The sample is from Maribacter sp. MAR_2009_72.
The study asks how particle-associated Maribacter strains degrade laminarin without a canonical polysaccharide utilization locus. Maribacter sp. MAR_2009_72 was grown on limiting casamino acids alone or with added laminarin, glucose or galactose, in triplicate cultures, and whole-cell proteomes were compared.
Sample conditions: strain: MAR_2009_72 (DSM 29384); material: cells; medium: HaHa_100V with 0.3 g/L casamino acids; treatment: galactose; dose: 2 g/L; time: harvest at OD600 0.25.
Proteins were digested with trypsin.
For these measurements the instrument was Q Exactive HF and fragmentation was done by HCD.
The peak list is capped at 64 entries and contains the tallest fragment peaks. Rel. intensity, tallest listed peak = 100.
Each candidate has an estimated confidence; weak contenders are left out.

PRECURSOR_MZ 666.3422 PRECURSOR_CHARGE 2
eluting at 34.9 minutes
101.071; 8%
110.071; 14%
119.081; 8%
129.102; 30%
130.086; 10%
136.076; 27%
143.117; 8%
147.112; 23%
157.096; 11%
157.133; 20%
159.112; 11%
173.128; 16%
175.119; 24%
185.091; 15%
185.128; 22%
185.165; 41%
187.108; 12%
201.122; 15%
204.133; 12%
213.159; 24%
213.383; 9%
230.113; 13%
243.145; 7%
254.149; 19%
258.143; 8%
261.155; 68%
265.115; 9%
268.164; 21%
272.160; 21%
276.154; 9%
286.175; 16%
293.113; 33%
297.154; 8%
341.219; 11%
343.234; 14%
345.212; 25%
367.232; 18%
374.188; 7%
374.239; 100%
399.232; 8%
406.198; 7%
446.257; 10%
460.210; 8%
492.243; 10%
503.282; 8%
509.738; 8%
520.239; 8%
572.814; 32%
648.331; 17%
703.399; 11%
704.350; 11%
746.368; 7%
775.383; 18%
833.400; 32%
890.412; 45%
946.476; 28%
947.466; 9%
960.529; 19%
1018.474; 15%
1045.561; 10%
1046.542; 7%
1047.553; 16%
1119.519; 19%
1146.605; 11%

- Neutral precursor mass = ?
  Applying (m/z − 1.00728) × 2 yields 1330.670 Da.

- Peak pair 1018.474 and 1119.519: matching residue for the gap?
  That is a gap of 101.045, so it matches threonine (T) (residue mass 101.048).

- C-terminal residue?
  Arginine, i.e. R.

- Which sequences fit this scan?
  VLTQDANGNMIR (near certain)

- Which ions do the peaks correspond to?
  y1 175.119 | y6 704.350 | y7 775.383 | y8 890.412 | y9 1018.474 | y9 2+ 509.738 | y10 1119.519 | b2 213.159 | a2 185.165 | immonium Q 101.071